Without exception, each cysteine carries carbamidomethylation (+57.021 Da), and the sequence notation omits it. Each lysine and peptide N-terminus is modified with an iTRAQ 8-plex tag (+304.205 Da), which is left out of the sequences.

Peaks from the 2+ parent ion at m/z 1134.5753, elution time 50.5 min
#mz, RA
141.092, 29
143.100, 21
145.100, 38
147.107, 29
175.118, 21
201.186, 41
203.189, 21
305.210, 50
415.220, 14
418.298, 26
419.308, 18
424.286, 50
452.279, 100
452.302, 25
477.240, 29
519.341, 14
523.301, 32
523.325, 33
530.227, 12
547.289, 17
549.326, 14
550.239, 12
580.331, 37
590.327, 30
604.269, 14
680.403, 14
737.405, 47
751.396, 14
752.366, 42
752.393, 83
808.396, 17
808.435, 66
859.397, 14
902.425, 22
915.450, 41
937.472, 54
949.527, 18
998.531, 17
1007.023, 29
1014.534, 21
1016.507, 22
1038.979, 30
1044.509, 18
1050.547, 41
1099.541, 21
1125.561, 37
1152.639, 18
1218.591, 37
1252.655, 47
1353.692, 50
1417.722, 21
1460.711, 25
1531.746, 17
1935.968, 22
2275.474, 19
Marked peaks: {"y1 +R": 175.118, "y5": 477.240, "y6 +I": 590.327, "y7 +F": 737.405, "y8 +A": 808.435, "y9 +E": 937.472, "y10 +I": 1050.547, "y12 +TT": 1252.655, "y13 +T": 1353.692, "b1 +F": 452.279, "b2 +A": 523.325, "b3 +G": 580.331, "b5 +GD": 752.393, "b6 +Y": 915.450, "b7 +T": 1016.507, "b9 +TT": 1218.591, "b11 +IE": 1460.711, "b12 +A": 1531.746, "b8-H2O": 1099.541, "a1": 424.286, "precursor-H2O²⁺": 1125.561, "internal-TIEA": 415.220, "tag ion": 305.210}
Potential peptides:
1) FAGGDYTTTIEAFISASGR	0.99
Modified residues: only the fixed ones
Elemental formula: C94[13C]7H154N25[15N]O33
Precursor mass error: -0.7 ppm
Matched intensity: 58%
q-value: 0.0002
Observed mass: 2267.136 Da
Order taken from the database: G4-D5, S15-G18

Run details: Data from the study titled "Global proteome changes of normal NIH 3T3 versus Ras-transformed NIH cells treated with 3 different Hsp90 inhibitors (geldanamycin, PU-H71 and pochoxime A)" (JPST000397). The biological material was derived from Mus musculus. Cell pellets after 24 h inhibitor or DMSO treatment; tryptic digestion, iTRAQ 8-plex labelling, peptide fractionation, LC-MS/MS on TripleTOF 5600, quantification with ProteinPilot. Recorded for this sample: material: cultured fibroblast cells; time: 24 h treatment; medium: DMEM with 10% fetal bovine serum; mixed in run: normal NIH-3T3 and Ras-transformed NIH-3T3 cells treated with vehicle (DMSO), geldanamycin, PU-H71 or pochoxime A. The protein sample was treated with trypsin for digestion. Run on TripleTOF 5600.